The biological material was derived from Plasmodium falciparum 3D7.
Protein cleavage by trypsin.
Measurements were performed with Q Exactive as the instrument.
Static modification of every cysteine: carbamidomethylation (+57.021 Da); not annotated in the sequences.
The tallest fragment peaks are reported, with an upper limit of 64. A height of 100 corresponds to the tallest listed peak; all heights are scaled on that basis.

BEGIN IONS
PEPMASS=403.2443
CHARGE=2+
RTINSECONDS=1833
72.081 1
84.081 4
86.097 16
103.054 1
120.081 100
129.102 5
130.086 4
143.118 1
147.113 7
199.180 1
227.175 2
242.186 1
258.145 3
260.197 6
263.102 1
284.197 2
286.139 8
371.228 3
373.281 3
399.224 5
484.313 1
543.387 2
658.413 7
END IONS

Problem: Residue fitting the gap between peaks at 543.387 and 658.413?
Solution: Difference 115.026, in line with aspartate (D) (residue mass 115.027).

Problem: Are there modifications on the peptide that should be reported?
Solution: No, none to report.

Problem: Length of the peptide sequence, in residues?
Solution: The peptide has 7 residues.

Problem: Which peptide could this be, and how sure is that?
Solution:
  FDGILLK - 0.99

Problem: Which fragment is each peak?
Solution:
  147.113 y1
  260.197 y2
  373.281 y3
  543.387 y5
  658.413 y6
  263.102 b2
  129.102 y1-H2O
  130.086 y1-NH3
  242.186 y2-H2O
  199.180 internal IL-CO
  227.175 internal IL
  284.197 internal GIL
  286.139 internal DGI
  399.224 internal DGIL
  84.081 imm K-NH3
  86.097 imm L/I
  120.081 imm F